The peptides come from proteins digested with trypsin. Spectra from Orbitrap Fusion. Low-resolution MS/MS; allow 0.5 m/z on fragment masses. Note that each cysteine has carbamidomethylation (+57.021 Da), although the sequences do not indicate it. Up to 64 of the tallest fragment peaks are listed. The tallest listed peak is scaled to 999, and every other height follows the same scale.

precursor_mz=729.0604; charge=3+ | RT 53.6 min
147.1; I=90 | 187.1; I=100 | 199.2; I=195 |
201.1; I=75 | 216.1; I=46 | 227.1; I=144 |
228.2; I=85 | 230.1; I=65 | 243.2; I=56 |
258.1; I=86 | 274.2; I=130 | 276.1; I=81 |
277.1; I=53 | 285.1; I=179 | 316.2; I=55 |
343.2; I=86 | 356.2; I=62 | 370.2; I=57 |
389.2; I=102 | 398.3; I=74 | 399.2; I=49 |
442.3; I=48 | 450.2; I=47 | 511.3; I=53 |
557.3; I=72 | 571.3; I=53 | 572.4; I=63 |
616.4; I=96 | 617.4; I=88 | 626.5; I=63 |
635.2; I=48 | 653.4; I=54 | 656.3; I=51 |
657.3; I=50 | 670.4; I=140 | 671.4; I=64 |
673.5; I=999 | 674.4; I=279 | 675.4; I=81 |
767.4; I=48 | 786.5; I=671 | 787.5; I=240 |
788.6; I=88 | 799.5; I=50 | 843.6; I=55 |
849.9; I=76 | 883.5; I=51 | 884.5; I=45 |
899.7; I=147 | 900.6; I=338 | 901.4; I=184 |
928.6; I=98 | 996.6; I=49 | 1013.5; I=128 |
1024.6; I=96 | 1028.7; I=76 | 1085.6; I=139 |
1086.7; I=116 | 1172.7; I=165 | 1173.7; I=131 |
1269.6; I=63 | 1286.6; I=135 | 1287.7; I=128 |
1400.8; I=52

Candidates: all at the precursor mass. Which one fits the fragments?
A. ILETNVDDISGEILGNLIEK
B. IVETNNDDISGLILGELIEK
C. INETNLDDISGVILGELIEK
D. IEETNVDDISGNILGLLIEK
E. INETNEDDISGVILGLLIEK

A
The matched b and y ions number 19 for A, 8 for B, 9 for C, 11 for D and 9 for E.

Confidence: 0.99
Peak identities: y(1) at 147.1, a(2) at 199.2, b(2) at 227.1, y(2)-H2O at 258.1, y(2) at 276.1, b(3) at 356.2, y(3) at 389.2, y(8) 2+ at 450.2, b(5) at 571.3, y(5) at 616.4, b(6)-NH3 at 653.4, y(6)-NH3 at 656.3, b(6) at 670.4, b(6) M+1 at 671.4, y(6) at 673.5, y(6) M+1 at 674.4, b(7)-H2O at 767.4, y(7) at 786.5, y(7) M+1 at 787.5, b(8)-NH3 at 883.5, y(8) at 899.7, b(8) at 900.6, b(8) M+1 at 901.4, b(9) at 1013.5, y(9) at 1028.7, y(10) at 1085.6, y(10) M+1 at 1086.7, y(11) at 1172.7, y(11) M+1 at 1173.7, b(12)-NH3 at 1269.6, b(12) at 1286.6, b(12) M+1 at 1287.7, y(13) at 1400.8